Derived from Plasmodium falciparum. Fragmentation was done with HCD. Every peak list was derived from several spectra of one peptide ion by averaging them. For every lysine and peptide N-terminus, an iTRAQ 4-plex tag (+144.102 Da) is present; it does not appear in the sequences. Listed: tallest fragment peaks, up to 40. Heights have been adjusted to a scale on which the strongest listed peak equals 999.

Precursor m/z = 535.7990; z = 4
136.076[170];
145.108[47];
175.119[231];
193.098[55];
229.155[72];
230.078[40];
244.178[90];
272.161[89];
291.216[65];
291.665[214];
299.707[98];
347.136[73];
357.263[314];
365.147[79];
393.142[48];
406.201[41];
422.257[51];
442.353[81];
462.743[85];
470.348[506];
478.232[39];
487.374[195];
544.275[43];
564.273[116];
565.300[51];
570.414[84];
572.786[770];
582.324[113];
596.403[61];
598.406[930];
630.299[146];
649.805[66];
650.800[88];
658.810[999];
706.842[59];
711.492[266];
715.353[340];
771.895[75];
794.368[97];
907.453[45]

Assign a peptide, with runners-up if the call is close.
VLLQILGDGYINDNHRR (prob. 99%)

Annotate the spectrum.
136.08 imm. Y; 145.11 intact tag; 175.12 y1; 230.08 int ND; 244.18 b1; 291.67 y4++; 357.26 b2; 393.14 int GDGY; 406.20 y6++; 442.35 a3; 462.74 y7++; 470.35 b3; 544.28 y8++; 564.27 y9-NH3++; 565.30 y4-NH3; 570.41 a4; 572.79 y9++; 582.32 y4; 598.41 b4; 630.30 y10++; 649.81 y11-H2O++; 658.81 y11++; 706.84 y12-NH3++; 711.49 b5; 715.35 y12++; 771.90 y13++; 794.37 y6-NH3; 907.45 y7-NH3

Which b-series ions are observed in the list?
b1, b2, b3, b4 and b5.